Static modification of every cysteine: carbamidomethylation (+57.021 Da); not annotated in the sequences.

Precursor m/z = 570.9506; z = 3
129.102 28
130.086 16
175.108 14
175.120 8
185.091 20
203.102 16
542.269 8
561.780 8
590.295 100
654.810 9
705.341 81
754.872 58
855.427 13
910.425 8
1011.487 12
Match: TTVTEPAPTRDHTER (near certain, 99%)
Elemental formula: C70H115N23O27; Explained intensity: 82%; Bonds covered: 7 of 14; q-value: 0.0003; Taxon: Pseudomonas putida; Neutral mass: 1709.830 Da
Explained peaks:
175.108 → a2
175.120 → y1
185.091 → b2-H2O
203.102 → b2
542.269 → y4
590.295 → y10²⁺
654.810 → y11²⁺
705.341 → y12²⁺
754.872 → y13²⁺
1011.487 → y8

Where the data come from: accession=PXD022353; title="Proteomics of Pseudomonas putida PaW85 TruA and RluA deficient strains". The sample was obtained from Pseudomonas putida KT2440. The digest was prepared with trypsin. Instrument used: LTQ Orbitrap XL.